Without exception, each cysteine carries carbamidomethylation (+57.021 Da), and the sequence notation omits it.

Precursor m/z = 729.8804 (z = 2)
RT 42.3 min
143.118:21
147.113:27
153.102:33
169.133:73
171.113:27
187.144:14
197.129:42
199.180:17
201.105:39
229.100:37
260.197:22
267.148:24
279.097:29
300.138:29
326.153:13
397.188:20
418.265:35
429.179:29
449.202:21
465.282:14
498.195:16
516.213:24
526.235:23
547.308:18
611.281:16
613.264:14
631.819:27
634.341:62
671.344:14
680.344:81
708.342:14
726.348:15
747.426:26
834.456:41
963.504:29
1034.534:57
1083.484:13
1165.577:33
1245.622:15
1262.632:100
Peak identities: 1262.632: y12; 680.344: y13++; 169.133: a2; 634.341: y6; 1034.534: y10; 197.129: b2; 834.456: y8; 201.105: int. PM-CO; 229.100: int. PM; 418.265: y4; 1165.577: y11; 963.504: y9; 300.138: int. PMA; 429.179: int. PMAE; 147.113: y1; 631.819: y12++; 747.426: y7; 516.213: int. PMAES; 526.235: int. PPMAE; 260.197: y2; 397.188: int. PPMA; 547.308: y5; 671.344: y13-H2O++; 613.264: int. PPMAES; 326.153: int. PPM
Peptide call: VPPMAESISEGTLK
Certainty: almost certain
Modified residues: none; Elemental formula: C63H107N15O22S; Monoisotopic mass: 1457.7436 Da; Precursor mass error: +1.8 ppm; Bond coverage: 12 of 13; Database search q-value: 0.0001; From protein: dihydrolipoyllysine-residue succinyltransferase (MMYC01_207308, A0A175VT17); Location: 45-58; Precursor neutral mass: 1457.746 Da

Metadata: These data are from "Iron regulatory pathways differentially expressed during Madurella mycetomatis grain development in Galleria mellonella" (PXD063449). The sample under study is from Madurella mycetomatis. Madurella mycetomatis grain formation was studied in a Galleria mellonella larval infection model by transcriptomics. Recorded for this sample: strain: MM55; material: mycelia; treatment: iron limitation; time: 7 days; medium: iron-deplete yeast nitrogen base with glucose and glutamine, pH 6.5; extract: SDS lysate, FASP tryptic digest. The protease here was trypsin. Instrument: Q Exactive (fragmentation by HCD).